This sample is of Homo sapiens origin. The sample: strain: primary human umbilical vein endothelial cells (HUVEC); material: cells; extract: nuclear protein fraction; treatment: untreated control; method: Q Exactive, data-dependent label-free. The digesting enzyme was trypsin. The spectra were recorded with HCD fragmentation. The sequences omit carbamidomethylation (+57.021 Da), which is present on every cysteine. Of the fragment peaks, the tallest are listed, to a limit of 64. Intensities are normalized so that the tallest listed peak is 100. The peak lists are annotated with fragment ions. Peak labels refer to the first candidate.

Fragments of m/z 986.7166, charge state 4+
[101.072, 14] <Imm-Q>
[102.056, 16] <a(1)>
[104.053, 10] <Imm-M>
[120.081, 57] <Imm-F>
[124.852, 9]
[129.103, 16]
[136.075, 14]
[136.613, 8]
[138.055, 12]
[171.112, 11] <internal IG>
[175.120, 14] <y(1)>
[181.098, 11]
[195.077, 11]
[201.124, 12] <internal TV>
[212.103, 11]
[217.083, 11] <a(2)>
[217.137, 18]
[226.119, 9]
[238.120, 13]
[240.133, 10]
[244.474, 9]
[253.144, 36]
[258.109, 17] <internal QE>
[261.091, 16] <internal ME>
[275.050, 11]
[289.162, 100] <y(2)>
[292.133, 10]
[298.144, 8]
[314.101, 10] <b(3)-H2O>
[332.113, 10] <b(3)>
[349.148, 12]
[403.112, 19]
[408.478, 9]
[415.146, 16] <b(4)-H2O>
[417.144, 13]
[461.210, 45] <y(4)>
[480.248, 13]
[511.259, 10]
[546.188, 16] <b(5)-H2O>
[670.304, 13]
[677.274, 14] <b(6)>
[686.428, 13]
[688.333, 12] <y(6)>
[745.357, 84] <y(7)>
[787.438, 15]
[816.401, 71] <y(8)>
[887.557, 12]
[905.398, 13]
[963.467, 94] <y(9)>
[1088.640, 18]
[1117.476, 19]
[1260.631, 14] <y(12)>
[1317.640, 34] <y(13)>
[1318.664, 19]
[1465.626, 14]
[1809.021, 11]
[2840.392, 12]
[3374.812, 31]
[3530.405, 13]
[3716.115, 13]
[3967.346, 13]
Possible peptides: {"EDSTMILQTGQEIMELDTSGFATQGPTVFAGNIGDNR": "90%"}
Modifications: none | Matched intensity: 57% | Bonds covered: 11 of 36 | Source protein: Cleavage and polyadenylation specificity factor subunit 1 (CPSF1, Q10570) | Position in protein: 580-616 | Organism: Homo sapiens